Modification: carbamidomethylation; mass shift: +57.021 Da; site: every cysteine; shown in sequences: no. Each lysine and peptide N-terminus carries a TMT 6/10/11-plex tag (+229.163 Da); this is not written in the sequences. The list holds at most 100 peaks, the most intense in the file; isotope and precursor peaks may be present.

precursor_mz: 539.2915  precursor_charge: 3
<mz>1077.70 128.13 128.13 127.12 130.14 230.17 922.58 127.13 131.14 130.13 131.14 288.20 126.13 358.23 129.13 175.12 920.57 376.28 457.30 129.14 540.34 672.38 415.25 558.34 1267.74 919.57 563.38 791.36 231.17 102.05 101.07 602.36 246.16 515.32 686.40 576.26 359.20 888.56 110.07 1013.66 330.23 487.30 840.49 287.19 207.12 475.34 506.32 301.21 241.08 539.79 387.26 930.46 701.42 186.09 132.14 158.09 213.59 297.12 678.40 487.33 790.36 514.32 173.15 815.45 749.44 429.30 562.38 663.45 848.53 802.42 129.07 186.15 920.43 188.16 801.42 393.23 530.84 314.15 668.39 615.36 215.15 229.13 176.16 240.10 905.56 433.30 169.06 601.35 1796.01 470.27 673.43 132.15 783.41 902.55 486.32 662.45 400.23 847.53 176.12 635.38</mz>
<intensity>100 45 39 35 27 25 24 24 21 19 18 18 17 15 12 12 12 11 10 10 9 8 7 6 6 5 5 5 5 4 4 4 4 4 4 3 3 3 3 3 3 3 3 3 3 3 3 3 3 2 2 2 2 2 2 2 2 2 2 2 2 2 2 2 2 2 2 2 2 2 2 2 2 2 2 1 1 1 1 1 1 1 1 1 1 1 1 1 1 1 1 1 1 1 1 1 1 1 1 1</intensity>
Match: QVTQEEGQQLAR - 0.99
Modifications: only the fixed ones
Cleavages seen: 10 of 11
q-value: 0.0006
From protein: Ras-related protein R-Ras2 (RRAS2, P62070)
Residues: 136-147
Stretches of unproven order: Q9-L10
Annotation:
- 101.07: immonium Q
- 102.05: immonium E
- 126.13: reporter
- 127.12: reporter
- 127.13: reporter
- 128.13: reporter
- 128.13: reporter
- 129.13: reporter
- 129.14: reporter
- 130.13: reporter
- 130.14: reporter
- 131.14: reporter
- 131.14: reporter
- 132.14: reporter iso1
- 132.15: reporter iso1
- 158.09: y1-NH3
- 175.12: y1
- 176.12: y1 iso1
- 229.13: y2-NH3
- 230.17: whole tag
- 231.17: whole tag iso1
- 246.16: y2
- 330.23: a1
- 358.23: b1
- 429.30: a2
- 457.30: b2
- 470.27: y4-NH3
- 487.30: y4
- 558.34: b3
- 615.36: y5
- 668.39: b4-H2O
- 672.38: y6
- 686.40: b4
- 783.41: y7-H2O
- 801.42: y7
- 815.45: b5
- 930.46: y8

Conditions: The sample was taken from Homo sapiens. The digest was prepared with trypsin. Acquisition was done on Q Exactive HF-X. The peak lists were processed by MaxQuant, which moves fragments of known charge to their 1+ m/z.